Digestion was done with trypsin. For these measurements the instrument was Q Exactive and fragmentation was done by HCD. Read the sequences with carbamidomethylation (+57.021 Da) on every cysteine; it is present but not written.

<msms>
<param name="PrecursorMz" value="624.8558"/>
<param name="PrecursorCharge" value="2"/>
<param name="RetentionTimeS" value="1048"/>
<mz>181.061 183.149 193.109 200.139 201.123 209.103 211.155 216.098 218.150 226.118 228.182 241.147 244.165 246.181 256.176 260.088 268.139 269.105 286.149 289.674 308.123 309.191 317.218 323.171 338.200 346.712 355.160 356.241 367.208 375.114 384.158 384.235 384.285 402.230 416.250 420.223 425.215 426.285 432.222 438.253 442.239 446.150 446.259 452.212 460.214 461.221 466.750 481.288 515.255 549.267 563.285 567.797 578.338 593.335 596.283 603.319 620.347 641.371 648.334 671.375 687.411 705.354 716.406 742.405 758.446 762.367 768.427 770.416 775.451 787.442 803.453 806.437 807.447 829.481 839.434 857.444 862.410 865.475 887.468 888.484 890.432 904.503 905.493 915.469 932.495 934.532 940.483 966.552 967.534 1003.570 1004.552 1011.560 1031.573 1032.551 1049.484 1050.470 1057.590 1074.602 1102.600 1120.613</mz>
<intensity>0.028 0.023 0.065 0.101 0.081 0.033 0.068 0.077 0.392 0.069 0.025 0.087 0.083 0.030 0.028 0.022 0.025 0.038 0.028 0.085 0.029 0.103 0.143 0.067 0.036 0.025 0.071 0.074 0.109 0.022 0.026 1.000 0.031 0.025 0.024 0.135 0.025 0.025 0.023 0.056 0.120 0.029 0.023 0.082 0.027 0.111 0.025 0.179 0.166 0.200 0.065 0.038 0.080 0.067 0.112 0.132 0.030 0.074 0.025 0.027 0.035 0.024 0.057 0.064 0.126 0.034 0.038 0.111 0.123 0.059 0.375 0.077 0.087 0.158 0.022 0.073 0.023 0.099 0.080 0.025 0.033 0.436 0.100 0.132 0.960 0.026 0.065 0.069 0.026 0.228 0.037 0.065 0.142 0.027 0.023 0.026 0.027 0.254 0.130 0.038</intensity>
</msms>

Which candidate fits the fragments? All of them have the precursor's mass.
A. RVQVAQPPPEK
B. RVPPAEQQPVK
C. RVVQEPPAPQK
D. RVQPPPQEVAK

Choose D, RVQPPPQEVAK. b and y ions with a match: 4 for A, 3 for B, 3 for C and 17 for D.

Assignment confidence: very strong, 99%
Matched peaks: {"y2": 218.150, "y3": 317.218, "y4": 446.259, "y6": 671.375, "y7": 768.427, "y8": 865.475, "b2": 256.176, "b3": 384.235, "b4": 481.288, "b5": 578.338, "b5(2+)": 289.674, "b6(2+)": 338.200, "b7": 803.453, "b7(2+)": 402.230, "b8": 932.495, "b8(2+)": 466.750, "b10": 1102.600, "y2-18": 200.139, "y2-17": 201.123, "y10-18": 1074.602, "b3-17": 367.208, "b8-17": 915.469, "a2": 228.182, "a3": 356.241, "a7": 775.451, "a8": 904.503, "internal QP": 226.118, "internal QPP": 323.171, "internal PQE": 355.160, "internal QPPP": 420.223, "internal PPQE": 452.212, "internal PPPQE": 549.267, "internal PPPQEV": 648.334}
Another precursor seems to contribute: RVVASQESM[Oxidation]VK, charge 2, m/z 625.33; its peaks: y2 246.181, b4 426.285, b6 641.371, b7 770.416, b8 857.444